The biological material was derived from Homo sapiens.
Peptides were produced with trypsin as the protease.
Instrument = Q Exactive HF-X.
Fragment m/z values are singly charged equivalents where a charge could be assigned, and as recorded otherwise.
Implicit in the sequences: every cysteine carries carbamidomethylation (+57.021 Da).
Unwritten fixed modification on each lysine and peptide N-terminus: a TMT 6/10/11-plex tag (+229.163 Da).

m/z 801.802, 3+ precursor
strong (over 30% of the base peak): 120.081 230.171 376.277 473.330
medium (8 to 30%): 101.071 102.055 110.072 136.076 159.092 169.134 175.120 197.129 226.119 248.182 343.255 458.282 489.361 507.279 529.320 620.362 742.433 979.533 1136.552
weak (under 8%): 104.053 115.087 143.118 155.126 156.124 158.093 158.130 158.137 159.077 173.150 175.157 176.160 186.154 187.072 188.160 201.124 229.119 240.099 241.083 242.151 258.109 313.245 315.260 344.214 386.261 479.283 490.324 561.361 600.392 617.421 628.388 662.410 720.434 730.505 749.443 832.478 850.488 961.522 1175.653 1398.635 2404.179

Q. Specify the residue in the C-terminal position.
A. Lysine (K)

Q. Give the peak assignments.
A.
101.071  immonium Q
102.055  immonium E
120.081  immonium F
230.171  whole tag
315.260  a1
343.255  b1
376.277  y1
489.361  y2
490.324  b2
561.361  b3
600.392  y3-NH3
617.421  y3
662.410  b4
730.505  y4
749.443  b5
832.478  b6-H2O
850.488  b6
961.522  b7-H2O
979.533  b7
1175.653  b9

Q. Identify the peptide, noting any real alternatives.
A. IFATSTEPVLQQELQLK (0.99)

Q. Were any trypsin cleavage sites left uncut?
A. None present.

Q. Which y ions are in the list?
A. y1, y2, y3 and y4.

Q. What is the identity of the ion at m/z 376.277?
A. The signal at m/z 376.277 is annotated y1: the last residue (K), charge 1+.

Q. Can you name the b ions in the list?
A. b1, b2, b3, b4, b5, b6, b7 and b9.